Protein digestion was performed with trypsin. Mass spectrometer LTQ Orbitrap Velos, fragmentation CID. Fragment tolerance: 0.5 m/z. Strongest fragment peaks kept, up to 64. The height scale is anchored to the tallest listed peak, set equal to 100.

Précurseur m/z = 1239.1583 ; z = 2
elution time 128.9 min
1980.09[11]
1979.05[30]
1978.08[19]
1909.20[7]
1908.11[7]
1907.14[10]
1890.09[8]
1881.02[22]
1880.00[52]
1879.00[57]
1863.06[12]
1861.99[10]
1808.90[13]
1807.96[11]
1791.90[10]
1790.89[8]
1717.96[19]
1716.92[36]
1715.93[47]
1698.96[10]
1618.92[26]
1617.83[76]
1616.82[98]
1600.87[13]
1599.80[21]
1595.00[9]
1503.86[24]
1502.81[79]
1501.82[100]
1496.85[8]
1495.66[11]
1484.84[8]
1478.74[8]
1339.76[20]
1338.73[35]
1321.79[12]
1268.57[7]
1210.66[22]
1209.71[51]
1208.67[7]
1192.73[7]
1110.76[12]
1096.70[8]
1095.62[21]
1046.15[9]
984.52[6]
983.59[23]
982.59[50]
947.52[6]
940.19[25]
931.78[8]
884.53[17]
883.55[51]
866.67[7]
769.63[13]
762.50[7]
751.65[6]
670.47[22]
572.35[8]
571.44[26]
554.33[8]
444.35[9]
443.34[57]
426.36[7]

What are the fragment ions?
m/z 426.36: y4-NH3
m/z 443.34: y4
m/z 444.35: y4 isotope
m/z 554.33: y5-NH3
m/z 571.44: y5
m/z 572.35: y5 isotope
m/z 670.47: y6
m/z 762.50: b7
m/z 769.63: y7
m/z 883.55: y8
m/z 884.53: y8 isotope
m/z 940.19: y16++
m/z 982.59: y9
m/z 983.59: y9 isotope
m/z 1046.15: y18++
m/z 1095.62: y10
m/z 1096.70: y10 isotope
m/z 1110.76: y19++
m/z 1192.73: y11-NH3
m/z 1209.71: y11
m/z 1210.66: y11 isotope
m/z 1268.57: b11
m/z 1321.79: y12-NH3
m/z 1338.73: y12
m/z 1339.76: y12 isotope
m/z 1478.74: b13-NH3
m/z 1484.84: y13-NH3
m/z 1495.66: b13
m/z 1496.85: b13 isotope
m/z 1501.82: y13
m/z 1502.81: y13 isotope
m/z 1599.80: y14-NH3
m/z 1600.87: y14-NH3 isotope
m/z 1616.82: y14
m/z 1617.83: y14 isotope
m/z 1698.96: y15-NH3
m/z 1715.93: y15
m/z 1716.92: y15 isotope
m/z 1790.89: b16-NH3
m/z 1791.90: b16-NH3 isotope
m/z 1807.96: b16
m/z 1808.90: b16 isotope
m/z 1861.99: y16-NH3
m/z 1863.06: y16-NH3 isotope
m/z 1879.00: y16
m/z 1880.00: y16 isotope
m/z 1907.14: b17
m/z 1908.11: b17 isotope
m/z 1978.08: y17

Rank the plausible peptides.
GSLEIVYVDYENIVNVVKPGNR (prob. 99%)

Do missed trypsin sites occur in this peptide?
There are none.

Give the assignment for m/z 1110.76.
m/z 1110.76 is assigned as y19++, that is, the last 19 residues (EIVYVDYENIVNVVKPGNR), charge 2+.

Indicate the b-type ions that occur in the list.
b7, b11, b13, b16 and b17.

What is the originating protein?
Pyruvate kinase (Pyk, O62619), residues 155 to 176.